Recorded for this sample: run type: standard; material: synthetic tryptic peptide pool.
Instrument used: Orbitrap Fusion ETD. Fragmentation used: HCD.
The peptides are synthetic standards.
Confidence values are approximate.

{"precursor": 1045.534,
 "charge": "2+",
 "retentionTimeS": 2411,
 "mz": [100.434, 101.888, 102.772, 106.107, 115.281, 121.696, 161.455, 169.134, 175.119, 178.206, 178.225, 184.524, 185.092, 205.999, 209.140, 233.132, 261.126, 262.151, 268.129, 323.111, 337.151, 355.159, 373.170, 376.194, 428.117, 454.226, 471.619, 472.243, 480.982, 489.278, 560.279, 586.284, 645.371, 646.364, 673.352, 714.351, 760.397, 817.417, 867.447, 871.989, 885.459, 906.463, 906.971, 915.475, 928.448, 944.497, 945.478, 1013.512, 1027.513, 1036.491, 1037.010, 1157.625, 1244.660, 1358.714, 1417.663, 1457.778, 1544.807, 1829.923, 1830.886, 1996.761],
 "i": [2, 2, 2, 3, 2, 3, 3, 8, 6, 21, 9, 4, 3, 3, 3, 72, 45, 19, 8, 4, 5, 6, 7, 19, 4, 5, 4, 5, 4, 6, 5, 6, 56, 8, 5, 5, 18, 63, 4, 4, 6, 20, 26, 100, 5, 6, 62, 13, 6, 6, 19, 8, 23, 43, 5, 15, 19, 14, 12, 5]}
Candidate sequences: {"M[+15.9949]LPSTSVNSLVQGN[+0.9840]GVLNSR": "almost certain"}
Mods: oxidation on M1 and deamidation on N14
Formula: C86H148N26O32S
Monoisotopic mass: 2089.0474 Da
Cleavages seen: 14 of 19
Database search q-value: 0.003
Precursor neutral mass: 2089.053 Da
Order not fixed by the main ion series: M1-L2, P3-T5, L10-V11, G15-V16
Annotation:
ion	m/z
y1	175.119
internal-PS	185.092
a2	233.132
b2	261.126
y2	262.151
internal-PSTS	373.170
y3	376.194
internal-PSTSV	472.243
y4	489.278
internal-PSTSVN	586.284
y6	645.371
y6 isotope	646.364
b7-H2O	714.351
y7	760.397
y8	817.417
y18-H2O++	906.463
y18-NH3++	906.971
y18++	915.475
y9-NH3	928.448
y9	945.478
y10-NH3	1027.513
precursor-NH3++	1037.010
y11	1157.625
y12	1244.660
y13	1358.714
y14	1457.778
y15	1544.807
y18	1829.923